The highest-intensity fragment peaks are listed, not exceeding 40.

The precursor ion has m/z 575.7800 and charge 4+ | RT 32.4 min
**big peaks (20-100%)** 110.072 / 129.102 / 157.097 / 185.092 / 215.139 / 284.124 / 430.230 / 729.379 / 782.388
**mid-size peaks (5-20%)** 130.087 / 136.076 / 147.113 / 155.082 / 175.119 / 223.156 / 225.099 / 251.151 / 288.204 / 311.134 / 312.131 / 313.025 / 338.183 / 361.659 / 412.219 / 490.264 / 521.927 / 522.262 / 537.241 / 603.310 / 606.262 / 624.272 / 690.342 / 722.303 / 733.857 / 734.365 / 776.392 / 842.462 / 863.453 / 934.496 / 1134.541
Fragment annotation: y1 (147.113), y4 (430.230), y7 (729.379), y8 (842.462), y9²⁺ (490.264), y11²⁺ (603.310), y13²⁺ (690.342), y14²⁺ (733.857), y15²⁺ (782.388), y15³⁺ (521.927), b2 (185.092), b6 (624.272), y1-H2O (129.102), y1-NH3 (130.087), y4-H2O (412.219), b6-H2O (606.262), a2 (157.097), int PG (155.082), int HL-CO (223.156), int SH (225.099), int HL (251.151), int EPG (284.124), int SSH (312.131), int SHL (338.183), int PQSSH (537.241), immonium H (110.072), y15³⁺ M+1 (522.262), y14²⁺ M+1 (734.365)
Top hit: SPQSSHLPSSSPEHLGLEPGEK - 90%
Mods: none
Chemical formula: C98H154N28O36
Explained intensity: 74%
Bonds covered: 11 of 21
Organism: Homo sapiens

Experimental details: In terms of species, the sample is from Homo sapiens. enzyme=trypsin. Fragmentation mode: HCD.